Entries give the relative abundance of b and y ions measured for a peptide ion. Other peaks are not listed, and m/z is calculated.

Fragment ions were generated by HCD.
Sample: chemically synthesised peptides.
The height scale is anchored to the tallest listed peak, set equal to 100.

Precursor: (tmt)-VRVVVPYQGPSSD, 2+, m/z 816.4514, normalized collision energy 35
```
134.045 [3] [y1]
221.077 [15] [y2]
308.109 [11] [y3]
329.239 [6] [b1]
405.162 [64] [y4]
440.303 [42] [b6^2]
462.183 [52] [y5]
485.340 [14] [b2]
521.834 [27] [b7^2]
584.408 [8] [b3]
585.863 [61] [b8^2]
590.242 [11] [y6]
614.374 [72] [b9^2]
662.901 [9] [b10^2]
683.477 [34] [b4]
706.417 [25] [b11^2]
749.933 [8] [b12^2]
753.305 [3] [y7]
782.545 [100] [b5]
850.358 [27] [y8]
879.598 [5] [b6]
949.426 [4] [y9]
1042.661 [40] [b7]
1170.720 [54] [b8]
1227.741 [43] [b9]
1303.664 [3] [y12]
```

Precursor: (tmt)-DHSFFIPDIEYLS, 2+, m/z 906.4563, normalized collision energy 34
```
219.134 [5] [y2]
345.197 [6] [b1]
482.256 [8] [b2]
488.758 [27] [b6^2]
537.284 [3] [b7^2]
569.288 [13] [b3]
594.798 [27] [b8^2]
651.340 [5] [b9^2]
715.861 [11] [b10^2]
716.357 [30] [b4]
863.425 [76] [b5]
976.509 [100] [b6]
1188.589 [10] [b8]
1301.673 [2] [b9]
1430.715 [7] [b10]
```

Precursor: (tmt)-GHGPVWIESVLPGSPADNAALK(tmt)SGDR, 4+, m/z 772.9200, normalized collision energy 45
```
175.119 [38] [y1]
212.629 [6] [b2^2]
241.140 [19] [b3^2]
287.192 [9] [b1]
289.666 [26] [b4^2]
339.200 [100] [b5^2]
347.167 [4] [y3]
424.251 [38] [b2]
432.240 [72] [b6^2]
434.199 [7] [y4]
452.774 [2] [y6^2]
481.272 [72] [b3]
488.293 [5] [y7^2]
488.782 [36] [b7^2]
523.811 [4] [y8^2]
553.303 [16] [b8^2]
578.325 [10] [b4]
580.833 [33] [y9^2]
596.819 [4] [b9^2]
638.346 [9] [y10^2]
673.865 [4] [y11^2]
677.393 [81] [b5]
722.391 [29] [y12^2]
765.907 [10] [y13^2]
791.457 [6] [y5]
794.418 [11] [y14^2]
842.944 [28] [y15^2]
863.473 [28] [b6]
899.486 [3] [y16^2]
904.541 [6] [y6]
975.578 [9] [y7]
976.557 [10] [b7]
1046.616 [8] [y8]
1105.599 [4] [b8]
1160.658 [15] [y9]
1192.631 [2] [b9]
1275.685 [7] [y10]
1346.723 [5] [y11]
1443.775 [9] [y12]
1587.829 [3] [y14]
1684.882 [3] [y15]
```

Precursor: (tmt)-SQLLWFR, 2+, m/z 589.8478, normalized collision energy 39
```
175.119 [77] [y1]
317.202 [14] [b1]
322.187 [11] [y2]
445.261 [32] [b2]
508.267 [8] [y3]
558.345 [67] [b3]
621.351 [9] [y4]
671.429 [100] [b4]
734.435 [9] [y5]
857.508 [30] [b5]
862.493 [9] [y6]
1004.577 [10] [b6]
```

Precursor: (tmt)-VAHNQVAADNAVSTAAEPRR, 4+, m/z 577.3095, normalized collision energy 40
```
175.119 [38] [y1]
214.640 [11] [y3^2]
269.171 [61] [b3^2]
314.680 [2] [y5^2]
326.192 [100] [b4^2]
329.239 [26] [b1]
350.198 [2] [y6^2]
390.222 [93] [b5^2]
400.276 [87] [b2]
400.722 [4] [y7^2]
428.273 [33] [y3]
439.756 [18] [b6^2]
444.238 [15] [y8^2]
475.274 [14] [b7^2]
493.773 [9] [y9^2]
510.793 [4] [b8^2]
529.291 [9] [y10^2]
537.335 [54] [b3]
557.315 [4] [y4]
568.307 [14] [b9^2]
586.313 [54] [y11^2]
625.328 [12] [b10^2]
628.353 [6] [y5]
643.826 [15] [y12^2]
651.378 [28] [b4]
660.847 [8] [b11^2]
679.345 [23] [y13^2]
699.390 [6] [y6]
714.863 [53] [y14^2]
764.397 [20] [y15^2]
779.436 [5] [b5]
800.437 [8] [y7]
828.427 [6] [y16^2]
878.505 [2] [b6]
887.469 [24] [y8]
986.538 [6] [y9]
1057.575 [2] [y10]
```

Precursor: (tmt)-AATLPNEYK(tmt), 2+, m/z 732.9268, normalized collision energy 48
```
301.207 [85] [b1]
372.244 [100] [b2]
376.276 [33] [y1]
473.292 [80] [b3]
539.339 [17] [y2]
586.376 [15] [b4]
668.382 [6] [y3]
782.425 [5] [y4]
797.472 [2] [b6]
879.477 [12] [y5]
```

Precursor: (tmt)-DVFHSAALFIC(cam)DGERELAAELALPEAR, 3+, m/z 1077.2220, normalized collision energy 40
```
175.119 [49] [y1]
246.156 [80] [y2]
345.197 [100] [b1]
364.700 [10] [b4^2]
375.199 [1] [y3]
408.216 [18] [b5^2]
443.735 [23] [b6^2]
444.266 [63] [b2]
472.251 [37] [y4]
479.253 [61] [b7^2]
535.795 [20] [b8^2]
585.336 [11] [y5]
591.334 [60] [b3]
609.329 [9] [b9^2]
656.373 [12] [y6]
665.871 [2] [b10^2]
719.904 [17] [y13^2]
728.393 [28] [b4]
769.457 [28] [y7]
784.426 [1] [y14^2]
803.400 [3] [b12^2]
812.936 [98] [y15^2]
815.425 [18] [b5]
870.450 [5] [y16^2]
886.462 [17] [b6]
896.432 [2] [b14^2]
898.499 [9] [y8]
950.465 [5] [y17^2]
957.499 [26] [b7]
969.536 [20] [y9]
974.483 [3] [b15^2]
1007.007 [5] [y18^2]
1039.004 [3] [b16^2]
1040.573 [31] [y10]
1070.583 [16] [b8]
1080.541 [8] [y19^2]
1095.546 [3] [b17^2]
1131.065 [6] [b18^2]
1137.083 [7] [y20^2]
1153.658 [28] [y11]
1166.583 [8] [b19^2]
1172.602 [12] [y21^2]
1208.120 [14] [y22^2]
1217.652 [14] [b9]
1231.105 [18] [b20^2]
1251.636 [29] [y23^2]
1282.700 [18] [y12]
1287.647 [11] [b21^2]
1320.166 [16] [y24^2]
1323.165 [7] [b22^2]
1330.736 [4] [b10]
1379.707 [9] [b23^2]
1393.700 [9] [y25^2]
1528.273 [2] [b26^2]
1605.793 [5] [b12]
1624.865 [7] [y15]
```

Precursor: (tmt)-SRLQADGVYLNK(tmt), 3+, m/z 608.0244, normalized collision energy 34
```
237.155 [4] [b2^2]
293.697 [2] [b3^2]
302.205 [2] [y3^2]
357.727 [3] [b4^2]
376.276 [16] [y1]
383.737 [2] [y4^2]
393.245 [2] [b5^2]
450.759 [100] [b6^2]
473.303 [5] [b2]
479.269 [18] [b7^2]
490.319 [48] [y2]
528.804 [26] [b8^2]
586.387 [3] [b3]
603.403 [32] [y3]
610.335 [37] [b9^2]
666.877 [11] [b10^2]
723.899 [5] [b11^2]
766.466 [18] [y4]
900.510 [5] [b6]
922.556 [16] [y6]
957.531 [3] [b7]
1037.583 [1] [y7]
1056.600 [5] [b8]
1219.663 [2] [b9]
```

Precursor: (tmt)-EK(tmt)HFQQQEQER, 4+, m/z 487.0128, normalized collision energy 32
```
175.119 [15] [y1]
285.181 [9] [b3^3]
304.162 [4] [y2]
334.204 [6] [b4^3]
358.739 [10] [b2^2]
376.890 [38] [b5^3]
419.577 [24] [b6^3]
427.268 [100] [b3^2]
432.220 [18] [y3]
462.263 [7] [b7^3]
500.803 [41] [b4^2]
561.263 [35] [y4]
564.832 [32] [b5^2]
590.977 [4] [b10^3]
628.861 [13] [b6^2]
689.321 [29] [y5]
817.380 [21] [y6]
```

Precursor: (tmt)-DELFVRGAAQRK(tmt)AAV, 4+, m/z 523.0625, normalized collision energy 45
```
118.086 [10] [y1]
189.123 [9] [y2]
345.197 [39] [b1]
387.263 [3] [y5^2]
419.596 [3] [y10^3]
452.619 [2] [y11^3]
474.240 [100] [b2]
486.811 [7] [y7^2]
491.611 [7] [b11^3]
495.285 [12] [b6^2]
501.642 [5] [y12^3]
522.330 [5] [y8^2]
539.337 [18] [y13^3]
550.841 [43] [y9^2]
559.314 [32] [b8^2]
582.351 [23] [y14^3]
587.324 [80] [b3]
594.832 [24] [b9^2]
617.418 [9] [y4]
634.376 [1] [b13^3]
658.862 [14] [b10^2]
734.392 [36] [b4]
736.912 [8] [b11^2]
833.461 [5] [b5]
```

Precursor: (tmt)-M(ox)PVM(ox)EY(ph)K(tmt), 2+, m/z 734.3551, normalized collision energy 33
```
376.276 [9] [y1]
377.206 [100] [b1]
448.195 [3] [y4^2]
474.258 [2] [b2]
546.256 [15] [y6^2]
573.327 [10] [b3]
619.305 [12] [y2]
720.362 [1] [b4]
748.348 [5] [y3]
895.383 [5] [y4]
1091.505 [19] [y6]
```

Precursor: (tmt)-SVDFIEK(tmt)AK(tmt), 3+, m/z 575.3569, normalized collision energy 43
```
317.202 [53] [b1]
376.276 [40] [y1]
402.789 [17] [y3^2]
416.271 [18] [b2]
447.313 [36] [y2]
467.310 [9] [y4^2]
523.852 [7] [y5^2]
531.298 [100] [b3]
597.387 [19] [y6^2]
639.379 [5] [b7^2]
654.900 [6] [y7^2]
674.897 [3] [b8^2]
678.366 [27] [b4]
704.434 [6] [y8^2]
791.450 [13] [b5]
804.571 [5] [y3]
920.493 [11] [b6]
933.613 [6] [y4]
1046.697 [2] [y5]
1308.793 [1] [y7]
```

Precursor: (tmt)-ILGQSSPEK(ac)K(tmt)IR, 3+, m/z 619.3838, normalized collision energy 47
```
175.119 [63] [y1]
288.203 [9] [y2]
343.254 [100] [b1]
408.287 [9] [y4^2]
456.338 [45] [b2]
513.360 [49] [b3]
521.335 [5] [y6^2]
564.851 [6] [y7^2]
641.418 [38] [b4]
645.461 [4] [y3]
728.450 [18] [b5]
815.566 [9] [y4]
1041.662 [16] [y6]
1128.694 [4] [y7]
1215.726 [8] [y8]
1400.806 [6] [y10]
1513.890 [4] [y11]
```